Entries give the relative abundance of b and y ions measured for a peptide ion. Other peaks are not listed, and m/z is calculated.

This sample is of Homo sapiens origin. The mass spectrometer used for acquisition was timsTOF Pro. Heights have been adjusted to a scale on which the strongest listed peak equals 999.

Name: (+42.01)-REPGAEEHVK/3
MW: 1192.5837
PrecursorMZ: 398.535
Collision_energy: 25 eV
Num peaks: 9
199.119 856 b1
328.162 900 b2
425.214 395 b3
512.283 714 y4
524.246 999 b9²⁺
553.273 241 b5
641.325 307 y5
682.315 274 b6
769.384 154 y7

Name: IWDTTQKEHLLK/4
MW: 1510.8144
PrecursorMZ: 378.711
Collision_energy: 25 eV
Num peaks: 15
260.197 856 y2
373.281 345 y3
415.198 583 b3
437.227 297 b7²⁺
448.272 131 y7²⁺
498.795 999 y8²⁺
510.340 761 y4
516.245 274 b4
549.319 809 y9²⁺
606.833 464 y10²⁺
639.382 951 y5
683.362 309 b11²⁺
767.477 999 y6
895.536 392 y7
996.584 369 y8

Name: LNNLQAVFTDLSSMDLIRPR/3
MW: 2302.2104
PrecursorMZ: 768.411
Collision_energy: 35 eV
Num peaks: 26
228.134 400 b2
272.172 592 y2
327.724 430 y5²⁺
342.177 922 b3
428.273 369 y3
455.261 400 b4
537.790 538 y9²⁺
583.320 353 b5
594.332 661 y10²⁺
651.845 300 y11²⁺
654.357 346 b6
654.441 722 y5
702.369 154 y12²⁺
753.425 215 b7
769.468 469 y6
775.903 622 y13²⁺
825.438 815 y14²⁺
860.956 999 y15²⁺
900.508 177 y7
924.985 484 y16²⁺
981.527 768 y17²⁺
987.540 77 y8
1038.549 745 y18²⁺
1095.570 230 y19²⁺
1116.568 507 b10
1229.652 184 b11

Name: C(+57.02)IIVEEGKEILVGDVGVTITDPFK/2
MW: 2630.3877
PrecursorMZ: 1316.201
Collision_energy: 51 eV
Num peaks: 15
274.122 492 b2
294.181 984 y2
387.206 970 b3
391.234 999 y3
486.274 333 b4
607.309 579 y5
615.317 594 b5
720.393 984 y6
744.360 145 b6
821.440 898 y7
929.476 594 b8
977.530 304 y9
1076.599 217 y10
1171.603 174 b10
1248.647 159 y12

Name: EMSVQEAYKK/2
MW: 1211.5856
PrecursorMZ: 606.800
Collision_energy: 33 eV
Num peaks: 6
438.271 624 y3
575.249 731 b5
638.351 839 y5
766.409 999 y6
865.478 178 y7
952.510 428 y8

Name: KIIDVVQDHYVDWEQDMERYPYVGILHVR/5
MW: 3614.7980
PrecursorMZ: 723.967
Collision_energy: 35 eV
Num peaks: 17
347.722 456 y6²⁺
411.246 732 y3
470.297 396 b4
524.330 207 y4
524.793 241 b9²⁺
637.414 396 y5
655.859 680 b11²⁺
668.434 233 b6
694.436 999 y6
713.372 517 b12²⁺
793.504 103 y7
874.451 646 y14²⁺
938.480 629 y15²⁺
956.568 181 y8
992.476 732 b16²⁺
1153.555 344 y18²⁺
1490.203 241 b24²⁺

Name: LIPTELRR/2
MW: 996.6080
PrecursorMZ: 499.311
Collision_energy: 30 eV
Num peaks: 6
444.304 83 y3
573.347 75 y4
674.394 503 y5
771.447 999 y6
823.504 240 b7
884.531 75 y7

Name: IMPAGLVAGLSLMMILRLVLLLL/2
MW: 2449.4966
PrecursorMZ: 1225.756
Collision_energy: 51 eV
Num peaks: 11
470.243 430 b5
471.354 338 y4
570.422 154 y5
583.327 738 b6
682.396 645 b7
753.433 369 b8
810.454 400 b9
839.608 999 y7
923.538 323 b10
1196.816 353 y10
1385.735 353 b14

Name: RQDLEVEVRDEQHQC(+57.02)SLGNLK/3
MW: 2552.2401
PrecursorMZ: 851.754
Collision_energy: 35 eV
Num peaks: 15
374.240 782 y3
400.194 391 b3
431.261 579 y4
544.345 608 y5
620.818 637 b10²⁺
749.368 304 b12²⁺
791.408 999 y7
842.415 304 y14²⁺
870.432 333 b7
919.467 145 y8
961.942 579 b15²⁺
1005.458 622 b16²⁺
1056.526 174 y9
1077.534 956 y18²⁺
1184.584 348 y10

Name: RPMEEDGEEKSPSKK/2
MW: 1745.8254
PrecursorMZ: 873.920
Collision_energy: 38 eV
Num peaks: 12
275.208 999 y2
459.293 688 y4
546.325 285 y5
643.287 610 b5
674.420 986 y6
758.314 324 b6
803.462 130 y7
944.378 130 b8
989.526 311 y9
1073.420 156 b9
1201.515 350 b10
1288.547 415 b11

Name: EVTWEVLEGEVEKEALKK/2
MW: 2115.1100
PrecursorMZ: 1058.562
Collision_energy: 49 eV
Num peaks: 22
275.208 420 y2
330.166 114 b3
388.292 511 y3
459.329 590 y4
516.245 772 b4
588.372 295 y5
645.288 999 b5
716.466 114 y6
744.356 863 b6
845.509 420 y7
857.440 250 b7
944.578 125 y8
986.483 261 b8
1043.504 136 b9
1073.620 307 y9
1130.642 534 y10
1172.547 250 b10
1259.684 693 y11
1271.615 125 b11
1372.768 227 y12
1471.837 261 y13
1657.796 613 b14

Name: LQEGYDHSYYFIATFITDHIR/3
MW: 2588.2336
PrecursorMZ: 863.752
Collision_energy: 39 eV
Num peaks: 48
213.135 156 y3²⁺
242.150 225 b2
270.648 297 y4²⁺
288.203 233 y2
321.172 225 y5²⁺
371.193 160 b3
377.714 484 y6²⁺
422.185 126 b7²⁺
425.262 442 y3
428.214 145 b4
451.248 225 y7²⁺
465.701 275 b8²⁺
501.772 991 y8²⁺
537.291 301 y9²⁺
540.289 381 y4
547.233 397 b9²⁺
591.277 38 b5
593.833 179 y10²⁺
628.765 408 b10²⁺
641.337 995 y5
667.367 244 y11²⁺
702.299 988 b11²⁺
706.304 179 b6
754.421 900 y6
758.841 366 b12²⁺
794.359 301 b13²⁺
843.363 160 b7
844.883 221 b14²⁺
901.489 423 y7
918.417 328 b15²⁺
930.395 160 b8
942.476 153 y15²⁺
999.989 362 y16²⁺
1002.537 999 y8
1025.483 42 b17²⁺
1073.574 400 y9
1081.521 202 y17²⁺
1082.997 38 b18²⁺
1093.458 183 b9
1110.031 183 y18²⁺
1151.526 156 b19²⁺
1174.553 385 y19²⁺
1186.658 122 y10
1208.068 84 b20²⁺
1256.522 179 b10
1403.590 42 b11
1496.790 210 y12
1516.674 42 b12

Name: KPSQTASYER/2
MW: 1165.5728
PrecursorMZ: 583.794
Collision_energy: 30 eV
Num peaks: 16
226.155 148 b2
304.162 409 y2
313.187 500 b3
441.246 272 b4
467.225 454 y3
542.293 511 b5
554.257 522 y4
613.330 511 b6
625.294 545 y5
700.362 636 b7
726.342 795 y6
854.400 284 y7
863.426 250 b8
941.432 999 y8
992.468 238 b9
1038.485 874 y9

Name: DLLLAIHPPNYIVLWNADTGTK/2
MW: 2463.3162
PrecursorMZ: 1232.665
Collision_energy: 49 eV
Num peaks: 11
305.182 275 y3
342.202 612 b3
406.230 724 y4
521.257 224 y5
526.324 367 b5
592.294 224 y6
706.337 377 y7
776.466 999 b7
873.519 163 b8
1005.500 398 y9
1688.864 245 y15